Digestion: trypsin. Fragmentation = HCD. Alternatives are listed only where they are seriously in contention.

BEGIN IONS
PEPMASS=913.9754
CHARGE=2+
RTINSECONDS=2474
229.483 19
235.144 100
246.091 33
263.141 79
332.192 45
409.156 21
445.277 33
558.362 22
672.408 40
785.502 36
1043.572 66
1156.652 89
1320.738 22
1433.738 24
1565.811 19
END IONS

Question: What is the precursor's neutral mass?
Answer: In daltons, 1825.936, from (m/z − 1.00728) × 2.

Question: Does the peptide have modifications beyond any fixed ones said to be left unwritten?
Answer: Modifications to report: none.

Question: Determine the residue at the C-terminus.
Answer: Lysine, K.

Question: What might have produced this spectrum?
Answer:
- YVMNYLEEINLLNAK (prob. 99%)

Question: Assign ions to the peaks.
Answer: 235.14 a2; 246.09 internal-MN; 263.14 b2; 332.19 y3; 409.16 internal-MNY; 445.28 y4; 558.36 y5; 672.41 y6; 785.50 y7; 1043.57 y9; 1156.65 y10; 1433.74 y12

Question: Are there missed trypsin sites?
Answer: No missed cleavages.

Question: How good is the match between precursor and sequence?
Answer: That is an error of +4.3 ppm, since the calculated m/z is 913.9715.

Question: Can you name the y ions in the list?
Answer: y3, y4, y5, y6, y7, y9, y10 and y12.

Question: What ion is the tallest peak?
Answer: m/z 235.144 is due to a2, that is, the first 2 residues (YV), charge 1+, minus CO.